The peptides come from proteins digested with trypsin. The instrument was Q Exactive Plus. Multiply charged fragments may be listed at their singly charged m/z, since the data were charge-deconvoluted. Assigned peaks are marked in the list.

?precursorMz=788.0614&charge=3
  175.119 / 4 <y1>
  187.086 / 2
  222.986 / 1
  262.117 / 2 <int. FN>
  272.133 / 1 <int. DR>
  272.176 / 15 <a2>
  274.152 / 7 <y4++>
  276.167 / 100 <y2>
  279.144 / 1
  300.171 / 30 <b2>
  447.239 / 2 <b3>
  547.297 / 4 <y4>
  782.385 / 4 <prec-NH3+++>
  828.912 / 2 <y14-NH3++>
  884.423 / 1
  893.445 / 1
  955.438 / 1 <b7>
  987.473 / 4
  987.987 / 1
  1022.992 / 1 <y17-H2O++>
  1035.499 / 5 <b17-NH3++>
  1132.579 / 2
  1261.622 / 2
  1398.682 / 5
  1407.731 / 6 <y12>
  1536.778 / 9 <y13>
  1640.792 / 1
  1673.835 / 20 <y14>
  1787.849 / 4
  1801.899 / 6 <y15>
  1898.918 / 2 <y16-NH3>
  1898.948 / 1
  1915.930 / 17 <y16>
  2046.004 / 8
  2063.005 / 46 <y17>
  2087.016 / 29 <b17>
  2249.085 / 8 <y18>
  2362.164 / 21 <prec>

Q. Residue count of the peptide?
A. Residues: 19.

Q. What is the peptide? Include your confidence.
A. IWFNQHEGNKISVFDRDTR
Certainty: very strong
Alternative assignments: n/a